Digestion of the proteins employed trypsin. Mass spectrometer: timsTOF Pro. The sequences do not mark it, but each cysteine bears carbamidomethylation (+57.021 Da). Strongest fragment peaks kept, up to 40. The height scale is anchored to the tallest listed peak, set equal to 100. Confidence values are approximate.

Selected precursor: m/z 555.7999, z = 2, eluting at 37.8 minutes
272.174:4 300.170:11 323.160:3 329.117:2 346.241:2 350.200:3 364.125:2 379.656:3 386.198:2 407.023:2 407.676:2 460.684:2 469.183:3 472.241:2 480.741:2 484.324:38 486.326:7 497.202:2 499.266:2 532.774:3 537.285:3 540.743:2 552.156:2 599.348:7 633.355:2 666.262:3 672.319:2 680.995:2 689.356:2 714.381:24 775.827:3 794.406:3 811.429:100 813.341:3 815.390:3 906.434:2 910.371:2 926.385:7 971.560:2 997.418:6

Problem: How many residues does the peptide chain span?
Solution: 9 residues.

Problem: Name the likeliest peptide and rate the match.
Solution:
1) LWPDDPVLR: secure, 99%

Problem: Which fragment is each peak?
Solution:
272.174  a2
300.170  b2
484.324  y4
499.266  y8^2+
599.348  y5
714.381  y6
794.406  y7-NH3
811.429  y7

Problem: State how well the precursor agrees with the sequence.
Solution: From the calculated m/z, 555.8007, an error of -1.5 ppm follows.

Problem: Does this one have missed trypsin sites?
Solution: No, none.

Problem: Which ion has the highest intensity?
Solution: What appears at m/z 811.429 is y7, namely the last 7 residues (PDDPVLR), charge 1+.

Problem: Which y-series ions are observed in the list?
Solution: y4, y5, y6, y7 and y8.